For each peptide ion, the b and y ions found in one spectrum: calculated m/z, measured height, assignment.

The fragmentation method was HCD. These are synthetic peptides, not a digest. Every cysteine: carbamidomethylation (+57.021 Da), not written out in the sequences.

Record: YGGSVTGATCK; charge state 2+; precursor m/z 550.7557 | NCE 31
637.297 [100] "y6" / 937.441 [67] "y10" / 880.419 [45] "y9" / 221.092 [37] "b2" / 536.250 [35] "y5" / 736.366 [35] "y7" / 147.113 [31] "y1" / 278.114 [17] "b3"
307.143 [16] "y2" / 823.398 [15] "y8" / 408.191 [14] "y3" / 365.146 [11] "b4" / 479.228 [6] "y4"

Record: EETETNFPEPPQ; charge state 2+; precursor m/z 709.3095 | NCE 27
341.182 [100] "y3" / 244.129 [22] "y2" / 567.277 [12] "y5" / 714.346 [12] "y6" / 851.342 [11] "b7" / 147.076 [6] "y1" / 704.273 [5] "b6" / 1077.437 [5] "b9"
259.092 [2] "b2" / 360.140 [2] "b3" / 590.230 [2] "b5" / 489.183 [1] "b4"

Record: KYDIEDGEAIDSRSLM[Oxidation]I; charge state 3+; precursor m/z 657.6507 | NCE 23
837.413 [100] "y7" / 920.425 [90] "b16++" / 1021.447 [83] "b9" / 846.907 [71] "b15++" / 950.410 [42] "b8" / 279.137 [35] "y2" / 132.102 [27] "y1" / 722.387 [23] "y6"
511.227 [22] "b9++" / 790.365 [19] "b14++" / 746.849 [15] "b13++" / 649.319 [11] "b5" / 475.752 [10] "y8++" / 821.368 [10] "b7" / 520.277 [8] "b4" / 567.769 [7] "b10++"
764.346 [7] "b6" / 475.709 [6] "b8++" / 635.354 [5] "y5" / 419.210 [4] "y7++" / 625.283 [4] "b11++" / 1134.531 [4] "b10" / 392.221 [3] "y3" / 407.193 [3] "b3"
292.166 [2] "b2" / 411.187 [2] "b7++" / 479.253 [2] "y4" / 382.677 [1] "b6++"

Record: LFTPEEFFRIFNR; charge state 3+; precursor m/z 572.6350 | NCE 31
677.849 [100] "y10++" / 728.373 [92] "y11++" / 801.907 [26] "y12++" / 261.160 [23] "b2" / 629.322 [14] "y9++" / 564.801 [11] "y8++" / 362.207 [5] "b3" / 500.280 [4] "y7++"
175.119 [3] "y1" / 549.314 [2] "y4"